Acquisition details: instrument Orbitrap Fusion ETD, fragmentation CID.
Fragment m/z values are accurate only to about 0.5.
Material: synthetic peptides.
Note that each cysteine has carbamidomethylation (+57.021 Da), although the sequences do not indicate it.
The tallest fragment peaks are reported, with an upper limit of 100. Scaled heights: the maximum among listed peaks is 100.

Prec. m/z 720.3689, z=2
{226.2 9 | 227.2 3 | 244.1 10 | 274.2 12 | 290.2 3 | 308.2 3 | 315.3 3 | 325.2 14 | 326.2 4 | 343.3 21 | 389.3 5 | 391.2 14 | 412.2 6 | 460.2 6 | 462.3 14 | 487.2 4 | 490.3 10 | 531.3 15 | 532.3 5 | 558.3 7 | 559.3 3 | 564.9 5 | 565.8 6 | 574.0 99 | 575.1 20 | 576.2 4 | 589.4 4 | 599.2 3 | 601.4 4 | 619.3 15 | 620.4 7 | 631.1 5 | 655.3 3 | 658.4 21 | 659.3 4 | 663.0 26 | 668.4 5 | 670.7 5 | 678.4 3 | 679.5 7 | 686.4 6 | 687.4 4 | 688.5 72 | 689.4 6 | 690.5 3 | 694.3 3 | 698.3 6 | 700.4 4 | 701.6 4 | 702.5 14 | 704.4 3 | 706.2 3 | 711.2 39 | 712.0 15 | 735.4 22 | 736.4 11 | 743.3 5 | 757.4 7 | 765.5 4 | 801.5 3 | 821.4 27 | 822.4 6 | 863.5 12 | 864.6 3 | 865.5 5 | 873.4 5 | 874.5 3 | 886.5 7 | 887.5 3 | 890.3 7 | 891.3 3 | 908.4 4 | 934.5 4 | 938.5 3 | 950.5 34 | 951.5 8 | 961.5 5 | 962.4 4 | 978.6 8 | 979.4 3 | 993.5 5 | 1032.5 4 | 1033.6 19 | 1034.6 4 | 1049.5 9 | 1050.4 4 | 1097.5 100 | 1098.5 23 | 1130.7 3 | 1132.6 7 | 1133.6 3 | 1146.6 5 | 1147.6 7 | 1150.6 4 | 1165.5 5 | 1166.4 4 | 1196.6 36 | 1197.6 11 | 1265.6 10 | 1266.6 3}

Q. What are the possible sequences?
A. DKVFEVM[Oxidation]LATDR - 99%

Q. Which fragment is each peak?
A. 290.2 = y2; 391.2 = y3; 821.4 = y7; 950.5 = y8; 1097.5 = y9; 1196.6 = y10; 663.0 = y11²⁺; 244.1 = b2; 343.3 = b3; 490.3 = b4; 619.3 = b5; 865.5 = b7; 978.6 = b8; 1049.5 = b9; 1150.6 = b10; 1265.6 = b11; 558.3 = y5-NH3; 704.4 = y6-H2O; 226.2 = b2-H2O; 325.2 = b3-H2O; 601.4 = b5-H2O; 700.4 = b6-H2O; 961.5 = b8-NH3; 1032.5 = b9-NH3; 1132.6 = b10-H2O; 315.3 = a3; 462.3 = y4 or a4; 711.2 = prec-H2O²⁺; 559.3 = y5-NH3 iso1; 620.4 = b5 iso1; 822.4 = y7 iso1; 951.5 = y8 iso1; 962.4 = b8-NH3 iso1; 979.4 = b8 iso1; 1050.4 = b9 iso1; 1098.5 = y9 iso1; 1197.6 = y10 iso1; 1266.6 = b11 iso1

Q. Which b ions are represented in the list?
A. b2, b3, b4, b5, b7, b8, b9, b10 and b11.

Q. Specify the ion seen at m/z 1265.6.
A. The ion observed at m/z 1265.6 is b11. It represents the first 11 residues (DKVFEVMLATD), charge 1+.

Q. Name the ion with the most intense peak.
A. m/z 1097.5 corresponds to y9, i.e. the last 9 residues (FEVMLATDR), charge 1+.